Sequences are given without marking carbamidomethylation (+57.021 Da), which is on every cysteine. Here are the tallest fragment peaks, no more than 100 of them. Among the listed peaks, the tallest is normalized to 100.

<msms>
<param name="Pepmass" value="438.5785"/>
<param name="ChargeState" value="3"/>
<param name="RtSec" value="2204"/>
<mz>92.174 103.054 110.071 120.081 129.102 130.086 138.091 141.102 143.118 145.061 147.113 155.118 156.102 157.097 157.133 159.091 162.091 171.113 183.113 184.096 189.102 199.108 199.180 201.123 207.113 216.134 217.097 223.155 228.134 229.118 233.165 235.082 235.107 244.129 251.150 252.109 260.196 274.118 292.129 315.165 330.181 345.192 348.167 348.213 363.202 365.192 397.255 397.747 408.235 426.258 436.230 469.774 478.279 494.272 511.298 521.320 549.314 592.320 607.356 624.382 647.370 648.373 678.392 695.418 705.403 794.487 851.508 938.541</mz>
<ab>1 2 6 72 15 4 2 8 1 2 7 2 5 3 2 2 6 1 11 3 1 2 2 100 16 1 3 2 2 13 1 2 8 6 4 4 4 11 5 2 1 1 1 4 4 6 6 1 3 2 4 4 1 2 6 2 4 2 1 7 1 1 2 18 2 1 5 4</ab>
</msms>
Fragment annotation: {"147.113": "y(1)", "260.196": "y(2)", "397.255": "y(3)", "511.298": "y(4)", "624.382": "y(5)", "695.418": "y(6)", "348.213": "y(6)++", "794.487": "y(7)", "397.747": "y(7)++", "851.508": "y(8)", "426.258": "y(8)++", "938.541": "y(9)", "469.774": "y(9)++", "229.118": "b(2)", "129.102": "y(1)-H2O", "130.086": "y(1)-NH3", "494.272": "y(4)-NH3", "607.356": "y(5)-NH3", "678.392": "y(6)-NH3", "201.123": "a(2)", "143.118": "int VA-CO", "145.061": "int SG", "157.097": "int GV", "171.113": "int VA", "207.113": "int FS-CO", "217.097": "int FS-H2O", "223.155": "int HI-CO", "228.134": "int LN", "235.107": "int FS", "244.129": "int SGV", "251.150": "int HI", "252.109": "int NH", "274.118": "int FSG-H2O", "292.129": "int FSG", "315.165": "int SGVA", "365.192": "int LNH", "436.230": "int ALNH", "478.279": "int LNHI", "110.071": "immonium H", "120.081": "immonium F"}
First choice: DLFSGVALNHIK
Probability correct: 99%
Mods: none; Monoisotopic mass: 1312.7139 Da; Precursor mass error: -0.2 ppm; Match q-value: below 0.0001; Protein: Transcription antitermination protein NusB (nusB, B6EIA0); Residues: 68-79; Protein's organism: Aliivibrio salmonicida; Neutral mass: 1312.714 Da

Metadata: Species: Aliivibrio salmonicida LFI1238. Conditions of this sample: strain: LFI1238; medium: minimal medium with 1% beta-chitin as sole carbon source; time: mid-exponential phase. Protein cleavage by trypsin. Acquisition: HCD on Q Exactive.